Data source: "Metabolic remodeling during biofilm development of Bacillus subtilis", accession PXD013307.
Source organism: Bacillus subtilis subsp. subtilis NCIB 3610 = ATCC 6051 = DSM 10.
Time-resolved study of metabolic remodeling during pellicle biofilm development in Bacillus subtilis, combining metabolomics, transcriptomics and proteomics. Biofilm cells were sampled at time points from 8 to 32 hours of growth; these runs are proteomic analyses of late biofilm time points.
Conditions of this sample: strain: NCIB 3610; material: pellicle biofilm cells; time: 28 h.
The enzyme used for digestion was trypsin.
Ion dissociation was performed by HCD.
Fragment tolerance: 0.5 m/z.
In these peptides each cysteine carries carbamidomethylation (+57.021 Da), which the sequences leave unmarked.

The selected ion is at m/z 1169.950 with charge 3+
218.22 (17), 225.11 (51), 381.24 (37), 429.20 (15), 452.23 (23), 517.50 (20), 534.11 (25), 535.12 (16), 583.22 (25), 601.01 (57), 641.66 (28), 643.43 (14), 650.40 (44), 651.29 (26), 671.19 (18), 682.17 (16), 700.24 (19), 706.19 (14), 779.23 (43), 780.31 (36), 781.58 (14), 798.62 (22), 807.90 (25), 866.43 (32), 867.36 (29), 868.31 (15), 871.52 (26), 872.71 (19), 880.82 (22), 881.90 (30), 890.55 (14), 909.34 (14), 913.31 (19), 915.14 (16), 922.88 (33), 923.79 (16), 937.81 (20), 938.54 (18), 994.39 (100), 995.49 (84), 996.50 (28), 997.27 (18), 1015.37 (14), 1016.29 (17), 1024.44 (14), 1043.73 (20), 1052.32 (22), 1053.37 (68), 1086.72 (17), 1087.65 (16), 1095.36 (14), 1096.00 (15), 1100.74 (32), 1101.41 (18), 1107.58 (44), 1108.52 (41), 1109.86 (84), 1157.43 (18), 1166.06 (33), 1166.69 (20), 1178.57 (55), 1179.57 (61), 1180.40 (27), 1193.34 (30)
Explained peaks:
y3 +YAK: 381.24
y4 +A: 452.23
y5 +M: 583.22
y7 +PV: 779.23
y8 +S: 866.43
y10 +GA: 994.39
y11 +L: 1107.58
y12 +A: 1178.57
b2 +HS: 225.11
b8: 871.52
b11 2+ +TNN: 601.01
b12 2+ +V: 650.40
b22 2+: 1166.06
y2 or b4 2+: 218.22
Possible sequences: {"HSPLVHSITNNVVTNFTANGLLALGASPVMAYAK": "99%"}
Molecular formula: C157H251N43O46S
Theoretical neutral mass: 3506.8344 Da
Explained intensity: 32%
Neutral mass: 3506.828 Da